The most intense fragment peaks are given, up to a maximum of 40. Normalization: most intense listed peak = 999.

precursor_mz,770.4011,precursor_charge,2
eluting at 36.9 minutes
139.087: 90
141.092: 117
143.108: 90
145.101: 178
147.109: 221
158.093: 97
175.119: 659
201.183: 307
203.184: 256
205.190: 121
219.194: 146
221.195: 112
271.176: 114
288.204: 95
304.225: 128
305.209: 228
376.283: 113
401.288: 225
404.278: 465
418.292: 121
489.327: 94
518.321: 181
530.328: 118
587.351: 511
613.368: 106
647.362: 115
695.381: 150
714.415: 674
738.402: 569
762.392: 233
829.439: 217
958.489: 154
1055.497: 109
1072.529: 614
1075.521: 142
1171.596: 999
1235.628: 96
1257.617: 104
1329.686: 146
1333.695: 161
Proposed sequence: (+304.21)-VNEDTM(+15.99)ELLR
Match confidence: strong
Competing matches: (+304.21)-VNEDTM(+15.99)ELIR [very weak]
Mass alone cannot separate the I and L versions.
Modified residues: an iTRAQ 8-plex tag on the N-terminus and oxidation on M6; Formula: C57[13C]7H110N17[15N]O23S; Monoisotopic mass: 1538.7917 Da; Error: -2.6 ppm; Matched intensity: 53%; Neutral mass: 1538.788 Da; Order taken from the database: T5-M6
Peaks accounted for, taking the likeliest candidate: 158.093 y1-NH3 | 175.119 y1 | 271.176 y2-NH3 | 288.204 y2 | 305.209 cleaved tag | 376.283 a1 | 401.288 y3 | 404.278 b1 | 518.321 b2 | 530.328 y4 | 613.368 y5-CH4SO | 647.362 b3 | 714.415 y6-CH4SO | 738.402 prec-CH4SO 2+ | 762.392 b4 | 829.439 y7-CH4SO | 1072.529 y9-CH4SO | 1075.521 b7-CH4SO

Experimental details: Sample source (organism): Capra hircus. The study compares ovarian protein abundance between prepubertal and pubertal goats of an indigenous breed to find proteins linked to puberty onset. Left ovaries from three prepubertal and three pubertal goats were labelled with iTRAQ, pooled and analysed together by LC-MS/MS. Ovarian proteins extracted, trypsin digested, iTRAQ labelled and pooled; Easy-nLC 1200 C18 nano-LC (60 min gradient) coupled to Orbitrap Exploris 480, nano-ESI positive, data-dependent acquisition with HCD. Sample details: strain: Anhui white goat; material: ovary; itraq mix: prepubertal and pubertal ovaries. The digest was prepared with trypsin.